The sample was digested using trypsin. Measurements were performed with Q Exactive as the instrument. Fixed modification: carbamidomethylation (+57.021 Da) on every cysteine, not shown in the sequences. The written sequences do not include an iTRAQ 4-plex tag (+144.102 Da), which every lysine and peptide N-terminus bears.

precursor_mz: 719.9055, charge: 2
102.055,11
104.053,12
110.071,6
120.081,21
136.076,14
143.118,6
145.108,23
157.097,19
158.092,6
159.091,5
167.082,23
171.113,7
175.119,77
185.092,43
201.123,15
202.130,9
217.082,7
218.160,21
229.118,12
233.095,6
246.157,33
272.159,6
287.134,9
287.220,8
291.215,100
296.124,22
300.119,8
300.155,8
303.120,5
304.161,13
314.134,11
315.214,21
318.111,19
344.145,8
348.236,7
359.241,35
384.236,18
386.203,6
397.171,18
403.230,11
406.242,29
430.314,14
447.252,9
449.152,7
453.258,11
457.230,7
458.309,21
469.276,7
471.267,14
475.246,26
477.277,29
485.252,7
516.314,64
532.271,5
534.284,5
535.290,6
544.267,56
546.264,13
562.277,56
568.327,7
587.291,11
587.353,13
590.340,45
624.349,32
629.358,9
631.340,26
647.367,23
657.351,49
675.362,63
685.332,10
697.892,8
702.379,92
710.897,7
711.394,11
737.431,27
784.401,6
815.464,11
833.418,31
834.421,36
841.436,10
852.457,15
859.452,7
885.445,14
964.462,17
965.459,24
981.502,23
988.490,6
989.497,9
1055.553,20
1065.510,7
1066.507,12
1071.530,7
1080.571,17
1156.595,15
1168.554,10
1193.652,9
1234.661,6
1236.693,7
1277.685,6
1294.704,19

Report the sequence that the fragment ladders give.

The precursor appears at m/z 719.9055 with charge 2+; its neutral mass is 1437.796 Da.

Reading from the C-terminal end, the y series starts at water plus a proton (19.018):
y1 291.215: +272.197 = K(+144.10)
y2 406.242: +115.027 = D
y3 477.277: +71.035 = A
y4 624.349: +147.072 = F
y5 737.431: +113.082 = L/I
y6 852.457: +115.026 = D
y7 981.502: +129.045 = E
y8 1080.571: +99.069 = V
y9 1193.652: +113.081 = L/I
Taking the last y ion from MH+ leaves 245.15 = T with the terminal +144.10

b-ion ladder, read starting at the N-terminus, from a single proton (1.007):
b1 246.157: +245.150 = T with the terminal +144.10
b2 359.241: +113.084 = L/I
b3 458.309: +99.068 = V
b4 587.353: +129.044 = E
b5 702.379: +115.026 = D
b6 815.464: +113.085 = L/I

Match = TLVEDLFADK, mass (calc.) = 1437.796 Da. These steps cannot tell L from I.

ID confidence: very high
Ion assignments:
imm E	102.055
imm F	120.081
intact tag	145.108
a1	218.160
b1	246.157
y1	291.215
internal VED	344.145
b2	359.241
y2	406.242
a3	430.314
internal LVED	457.230
b3	458.309
y3	477.277
y8-NH3^2+	532.271
b4	587.353
y4	624.349
b5	702.379
parent-H2O^2+	710.897
parent-NH3^2+	711.394
y5	737.431
b6	815.464
y6	852.457
y7	981.502
y8	1080.571
y9	1193.652